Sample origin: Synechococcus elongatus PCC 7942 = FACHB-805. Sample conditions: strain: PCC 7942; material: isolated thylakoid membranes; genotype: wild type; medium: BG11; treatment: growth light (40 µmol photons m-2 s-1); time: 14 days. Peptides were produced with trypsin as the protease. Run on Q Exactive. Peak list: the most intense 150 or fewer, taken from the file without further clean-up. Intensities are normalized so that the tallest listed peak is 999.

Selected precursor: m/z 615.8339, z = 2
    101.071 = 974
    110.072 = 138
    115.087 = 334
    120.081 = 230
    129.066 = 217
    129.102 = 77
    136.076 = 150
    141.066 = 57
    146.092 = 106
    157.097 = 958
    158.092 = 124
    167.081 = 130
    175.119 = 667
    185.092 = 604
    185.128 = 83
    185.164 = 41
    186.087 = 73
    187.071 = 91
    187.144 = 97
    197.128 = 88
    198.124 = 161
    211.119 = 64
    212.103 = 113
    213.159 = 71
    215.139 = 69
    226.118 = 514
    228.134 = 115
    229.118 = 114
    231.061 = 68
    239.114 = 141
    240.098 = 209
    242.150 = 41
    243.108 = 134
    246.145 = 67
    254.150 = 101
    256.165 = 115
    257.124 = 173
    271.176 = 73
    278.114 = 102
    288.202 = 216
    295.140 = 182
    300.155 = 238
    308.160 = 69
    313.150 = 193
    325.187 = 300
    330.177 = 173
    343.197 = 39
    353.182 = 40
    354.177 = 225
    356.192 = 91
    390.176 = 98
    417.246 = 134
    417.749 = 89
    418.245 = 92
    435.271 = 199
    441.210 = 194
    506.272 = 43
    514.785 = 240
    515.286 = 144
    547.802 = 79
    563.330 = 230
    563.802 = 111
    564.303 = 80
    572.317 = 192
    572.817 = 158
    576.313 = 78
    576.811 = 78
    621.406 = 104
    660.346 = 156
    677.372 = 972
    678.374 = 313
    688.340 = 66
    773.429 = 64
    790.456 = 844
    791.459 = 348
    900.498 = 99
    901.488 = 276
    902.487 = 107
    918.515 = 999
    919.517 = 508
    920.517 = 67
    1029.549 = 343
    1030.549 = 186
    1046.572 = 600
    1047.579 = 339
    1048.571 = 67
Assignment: SPQQINQFLR, probability 99%
Chemical formula: C54H87N17O16 | Calculated monoisotopic mass: 1229.6517 Da | Mass error: +1.3 ppm | Matched intensity: 73% | Bonds covered: 9 of 9 | Order not fixed by the main ion series: none
Explained peaks: 175.119 y(1)+, 288.202 y(2)+, 435.271 y(3)+, 563.330 y(4)+, 677.372 y(5)+, 790.456 y(6)+, 918.515 y(7)+, 1046.572 y(8)+, 572.317 y(9)++, 185.092 b(2)+, 313.150 b(3)+, 441.210 b(4)+, 158.092 y(1)-NH3+, 271.176 y(2)-NH3+, 660.346 y(5)-NH3+, 773.429 y(6)-NH3+, 901.488 y(7)-NH3+, 1029.549 y(8)-NH3+, 563.802 y(9)-NH3++, 167.081 b(2)-H2O+, 295.140 b(3)-H2O+, 157.097 a(2)+, 198.124 int. PQ-CO, 226.118 int. PQ, 228.134 int. IN, 242.150 int. QI, 243.108 int. NQ, 257.124 int. QQ, 354.177 int. PQQ, 356.192 int. QIN, 390.176 int. NQF, 101.071 immonium Q, 120.081 immonium F, 564.303 y(9)-NH3++ 13C, 572.817 y(9)++ 13C, 678.374 y(5)+ 13C, 791.459 y(6)+ 13C, 902.487 y(7)-NH3+ 13C, 919.517 y(7)+ 13C, 920.517 y(7)+ 13C2, 1030.549 y(8)-NH3+ 13C, 1047.579 y(8)+ 13C